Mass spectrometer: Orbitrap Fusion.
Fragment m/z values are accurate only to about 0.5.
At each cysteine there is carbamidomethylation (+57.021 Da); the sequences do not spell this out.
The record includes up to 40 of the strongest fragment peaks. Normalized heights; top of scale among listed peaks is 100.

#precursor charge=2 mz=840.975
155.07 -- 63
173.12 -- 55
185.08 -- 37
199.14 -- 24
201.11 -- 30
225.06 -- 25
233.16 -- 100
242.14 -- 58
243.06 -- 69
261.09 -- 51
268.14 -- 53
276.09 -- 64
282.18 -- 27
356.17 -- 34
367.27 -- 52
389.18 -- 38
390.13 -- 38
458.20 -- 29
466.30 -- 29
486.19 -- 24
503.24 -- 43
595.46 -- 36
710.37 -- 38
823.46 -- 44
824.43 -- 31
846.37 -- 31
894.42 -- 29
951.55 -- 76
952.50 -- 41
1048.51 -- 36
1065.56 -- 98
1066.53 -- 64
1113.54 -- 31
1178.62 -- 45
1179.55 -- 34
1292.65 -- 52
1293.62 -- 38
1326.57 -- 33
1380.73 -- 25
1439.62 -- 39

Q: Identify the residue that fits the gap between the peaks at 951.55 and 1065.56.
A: Here the gap is 114.01, a match for asparagine (N) with its residue mass of 114.04.

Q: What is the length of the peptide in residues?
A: A total of 15 residues.

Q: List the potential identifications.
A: IFQNLNGALDEVVLK[Label:13C(6)15N(2)]
Reliability: 99%
Alternative assignments: none

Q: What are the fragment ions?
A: 155.07 is y1 | 268.14 is y2 | 367.27 is y3 | 466.30 is y4 | 595.46 is y5 | 710.37 is y6 | 823.46 is y7 | 894.42 is y8 | 951.55 is y9 | 1065.56 is y10 | 1178.62 is y11 | 1292.65 is y12 | 261.09 is b2 | 389.18 is b3 | 503.24 is b4 | 243.06 is b2-H2O | 486.19 is b4-NH3 | 233.16 is a2 | 952.50 is y9 iso1 | 1066.53 is y10 iso1 | 1179.55 is y11 iso1 | 1293.62 is y12 iso1

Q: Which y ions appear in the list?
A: y1, y2, y3, y4, y5, y6, y7, y8, y9, y10, y11 and y12.

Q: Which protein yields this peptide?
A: Multifunctional procollagen lysine hydroxylase and glycosyltransferase LH3 (PLOD3, O60568), residues 218 to 232.

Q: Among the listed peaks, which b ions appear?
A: b2, b3 and b4.